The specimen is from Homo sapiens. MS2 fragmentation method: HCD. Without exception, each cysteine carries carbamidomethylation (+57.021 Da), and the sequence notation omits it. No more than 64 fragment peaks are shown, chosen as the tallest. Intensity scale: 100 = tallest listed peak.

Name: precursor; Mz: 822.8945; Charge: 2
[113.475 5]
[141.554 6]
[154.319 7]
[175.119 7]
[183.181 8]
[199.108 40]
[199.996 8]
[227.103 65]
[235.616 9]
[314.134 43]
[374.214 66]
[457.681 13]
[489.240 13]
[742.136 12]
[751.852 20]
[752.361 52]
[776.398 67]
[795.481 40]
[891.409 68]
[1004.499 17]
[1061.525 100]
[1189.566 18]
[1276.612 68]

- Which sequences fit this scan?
  1) AAPESQGLDSSLDGAAR	near certain, 99%

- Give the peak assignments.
  175.119 → y1
199.108 → PE-CO internal
227.103 → PE internal
314.134 → PES internal
374.214 → y4
489.240 → y5
751.852 → y15++
776.398 → y8
891.409 → y9
1004.499 → y10
1061.525 → y11
1189.566 → y12
1276.612 → y13